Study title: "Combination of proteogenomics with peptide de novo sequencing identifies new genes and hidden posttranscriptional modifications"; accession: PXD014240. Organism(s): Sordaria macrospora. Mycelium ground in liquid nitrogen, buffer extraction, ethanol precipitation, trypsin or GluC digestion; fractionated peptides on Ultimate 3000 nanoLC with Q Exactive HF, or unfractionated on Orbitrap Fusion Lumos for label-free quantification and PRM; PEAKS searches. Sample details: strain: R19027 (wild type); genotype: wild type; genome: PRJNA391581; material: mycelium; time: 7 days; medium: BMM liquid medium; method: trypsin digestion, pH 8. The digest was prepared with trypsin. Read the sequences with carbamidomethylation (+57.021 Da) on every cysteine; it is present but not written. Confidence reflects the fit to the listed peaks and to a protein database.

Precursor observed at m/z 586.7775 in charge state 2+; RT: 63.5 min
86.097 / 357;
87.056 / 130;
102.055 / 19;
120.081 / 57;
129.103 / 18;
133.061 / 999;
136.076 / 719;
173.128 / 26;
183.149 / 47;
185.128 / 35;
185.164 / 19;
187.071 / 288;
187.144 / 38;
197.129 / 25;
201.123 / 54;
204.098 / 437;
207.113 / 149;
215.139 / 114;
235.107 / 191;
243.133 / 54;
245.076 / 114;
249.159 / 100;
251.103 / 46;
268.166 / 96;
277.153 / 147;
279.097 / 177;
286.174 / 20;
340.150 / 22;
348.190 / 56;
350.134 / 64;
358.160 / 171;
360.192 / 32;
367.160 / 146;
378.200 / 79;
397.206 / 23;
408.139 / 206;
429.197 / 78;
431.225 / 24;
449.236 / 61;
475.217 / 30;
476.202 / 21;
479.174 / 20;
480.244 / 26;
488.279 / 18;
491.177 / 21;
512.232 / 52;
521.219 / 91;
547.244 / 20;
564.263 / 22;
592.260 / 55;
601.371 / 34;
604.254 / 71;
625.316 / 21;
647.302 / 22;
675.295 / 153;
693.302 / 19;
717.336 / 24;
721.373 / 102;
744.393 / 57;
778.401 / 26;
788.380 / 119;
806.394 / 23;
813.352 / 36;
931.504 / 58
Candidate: YDELATLYAN (almost certain)
Mods: none
Molecular formula: C53H77N11O19
Theoretical neutral mass: 1171.5397 Da
Mass error: +0.6 ppm
Bonds covered: 8 of 9
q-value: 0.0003
Protein match: Protein disulfide-isomerase (SMACR_00384, A0A8S8ZR77)
Residues: 395-404
Taxon: Sordaria macrospora
Termini: one end was not made by the enzyme
Residues the ladder does not order: Y1-D2
Interpreted peaks: 86.10 is imm. L/I; 87.06 is imm. N; 102.06 is imm. E; 133.06 is y1; 136.08 is imm. Y; 185.13 is int LA; 187.07 is y2-NH3; 187.14 is int TL-CO; 197.13 is int TL-H2O; 204.10 is y2; 207.11 is int YA-CO; 215.14 is int TL; 235.11 is int YA; 243.13 is int EL; 245.08 is int DE; 249.16 is int LY-CO; 251.10 is a2; 268.17 is int LAT-H2O; 277.15 is int LY; 279.10 is b2; 286.17 is int LAT; 340.15 is int DEL-H2O; 348.19 is int LYA; 350.13 is y3-NH3; 358.16 is int DEL; 360.19 is int TLY-H2O; 367.16 is y3; 378.20 is int TLY; 408.14 is b3; 429.20 is int DELA; 449.24 is int ATLY; 480.24 is y4; 521.22 is b4; 564.26 is y5-NH3; 592.26 is b5; 675.30 is b6-H2O; 693.30 is b6; 778.40 is a7; 788.38 is b7-H2O; 806.39 is b7